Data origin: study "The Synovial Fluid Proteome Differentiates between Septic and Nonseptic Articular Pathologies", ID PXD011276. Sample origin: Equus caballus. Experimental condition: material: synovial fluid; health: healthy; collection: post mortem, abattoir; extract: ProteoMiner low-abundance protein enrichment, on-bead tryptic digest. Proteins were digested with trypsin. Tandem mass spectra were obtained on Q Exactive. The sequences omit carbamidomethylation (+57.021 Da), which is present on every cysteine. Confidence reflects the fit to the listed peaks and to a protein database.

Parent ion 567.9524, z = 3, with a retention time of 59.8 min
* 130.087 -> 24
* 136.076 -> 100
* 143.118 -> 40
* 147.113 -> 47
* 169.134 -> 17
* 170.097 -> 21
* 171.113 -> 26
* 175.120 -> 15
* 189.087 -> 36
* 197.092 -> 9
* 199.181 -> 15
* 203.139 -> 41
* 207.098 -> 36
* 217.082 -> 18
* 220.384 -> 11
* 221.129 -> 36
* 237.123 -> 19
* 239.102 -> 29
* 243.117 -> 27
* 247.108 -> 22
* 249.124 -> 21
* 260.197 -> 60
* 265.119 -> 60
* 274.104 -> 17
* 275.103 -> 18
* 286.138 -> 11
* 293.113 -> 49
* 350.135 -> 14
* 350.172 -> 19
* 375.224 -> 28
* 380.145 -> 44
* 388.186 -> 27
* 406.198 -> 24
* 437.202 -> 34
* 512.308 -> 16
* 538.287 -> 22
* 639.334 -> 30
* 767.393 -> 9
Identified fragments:
y1 147.113
y2 260.197
y3 375.224
y4 538.287
y5 639.334
y7 767.393
b2 293.113
b3 406.198
y1-NH3 130.087
b2-H2O 275.103
b3-H2O 388.186
a2 265.119
internal GL-CO 143.118
internal GL 171.113
internal GLD 286.138
internal TYD 380.145
imm Y 136.076
Putative peptide: EYLIMGLDGATYDLK
ID confidence: secure
Modified residues: none
Measured neutral mass: 1700.835 Da
Order not fixed by the main ion series: E1-Y2, I4-D8, G9-A10